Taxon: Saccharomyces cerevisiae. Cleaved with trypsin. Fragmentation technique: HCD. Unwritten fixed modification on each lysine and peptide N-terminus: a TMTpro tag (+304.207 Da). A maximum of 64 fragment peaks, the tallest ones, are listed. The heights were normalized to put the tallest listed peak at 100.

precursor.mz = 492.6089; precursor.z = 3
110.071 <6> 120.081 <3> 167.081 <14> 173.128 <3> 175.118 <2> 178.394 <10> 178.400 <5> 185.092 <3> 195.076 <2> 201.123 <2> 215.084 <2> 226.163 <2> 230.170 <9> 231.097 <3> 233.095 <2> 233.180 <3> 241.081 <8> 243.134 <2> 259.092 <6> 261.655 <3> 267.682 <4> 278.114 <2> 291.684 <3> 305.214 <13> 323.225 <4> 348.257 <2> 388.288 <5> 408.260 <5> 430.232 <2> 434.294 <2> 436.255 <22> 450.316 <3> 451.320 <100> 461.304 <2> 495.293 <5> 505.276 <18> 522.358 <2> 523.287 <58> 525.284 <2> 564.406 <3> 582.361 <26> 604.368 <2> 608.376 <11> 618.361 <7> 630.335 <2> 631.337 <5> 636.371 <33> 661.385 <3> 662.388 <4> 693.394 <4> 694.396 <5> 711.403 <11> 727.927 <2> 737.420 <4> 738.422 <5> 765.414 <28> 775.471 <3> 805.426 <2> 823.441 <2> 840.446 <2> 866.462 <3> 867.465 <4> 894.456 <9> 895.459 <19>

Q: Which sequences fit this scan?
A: MSLEEMK (prob. 0.99)

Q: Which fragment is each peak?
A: 451.320 -> y(1); 226.163 -> y(1)²⁺; 582.361 -> y(2); 291.684 -> y(2)²⁺; 711.403 -> y(3); 840.446 -> y(4); 436.255 -> b(1); 523.287 -> b(2); 636.371 -> b(3); 765.414 -> b(4); 894.456 -> b(5); 434.294 -> y(1)-NH3; 693.394 -> y(3)-H2O; 505.276 -> b(2)-H2O; 618.361 -> b(3)-H2O; 408.260 -> a(1); 495.293 -> a(2); 608.376 -> a(3); 737.420 -> a(4); 866.462 -> a(5); 173.128 -> internal SL-CO; 201.123 -> internal SL; 231.097 -> internal EE-CO; 241.081 -> internal EE-H2O; 243.134 -> internal LE; 259.092 -> internal EE; 305.214 -> tag ion